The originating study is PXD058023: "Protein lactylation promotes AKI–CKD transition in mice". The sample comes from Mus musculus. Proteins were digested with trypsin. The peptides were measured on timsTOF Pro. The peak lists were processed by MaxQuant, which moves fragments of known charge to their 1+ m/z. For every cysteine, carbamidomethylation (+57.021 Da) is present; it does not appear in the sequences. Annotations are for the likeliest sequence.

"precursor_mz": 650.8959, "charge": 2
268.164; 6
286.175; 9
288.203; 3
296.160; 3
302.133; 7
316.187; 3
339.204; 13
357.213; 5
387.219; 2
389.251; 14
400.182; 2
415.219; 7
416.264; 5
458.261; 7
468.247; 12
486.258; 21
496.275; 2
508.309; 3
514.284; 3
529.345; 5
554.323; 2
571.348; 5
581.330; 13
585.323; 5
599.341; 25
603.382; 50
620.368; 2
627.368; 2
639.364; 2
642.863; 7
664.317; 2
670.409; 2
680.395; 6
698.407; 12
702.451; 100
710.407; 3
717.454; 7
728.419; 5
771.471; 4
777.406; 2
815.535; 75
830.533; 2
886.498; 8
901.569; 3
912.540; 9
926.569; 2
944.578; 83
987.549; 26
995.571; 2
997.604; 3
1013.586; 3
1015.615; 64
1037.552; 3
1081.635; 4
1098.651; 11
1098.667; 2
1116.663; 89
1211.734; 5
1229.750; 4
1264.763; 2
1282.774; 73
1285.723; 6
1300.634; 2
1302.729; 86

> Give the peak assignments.
702.451: y5; 1116.663: y9; 944.578: y7; 815.535: y6; 1015.615: y8; 603.382: y4; 599.341: b6; 486.258: b5; 389.251: y3; 581.330: b6-H2O; 339.204: b4-H2O; 468.247: b5-H2O; 698.407: b7; 1098.651: y9-H2O; 286.175: b3; 912.540: b8; 302.133: int(TAE); 415.219: int(LTAE); 458.261: a5; 680.395: b7-H2O; 268.164: b3-H2O; 357.213: b4; 571.348: a6; 1211.734: y10-H2O; 1229.750: y10; 316.187: int(K[hydroxyisobutyryl]T); 508.309: y8²⁺; 997.604: y8-H2O; 1013.586: b9; 288.203: y2; 926.569: y7-H2O; 670.409: a7; 995.571: b9-H2O

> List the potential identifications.
ALTAEIVK[hydroxyisobutyryl]TIR
Estimated confidence: 90%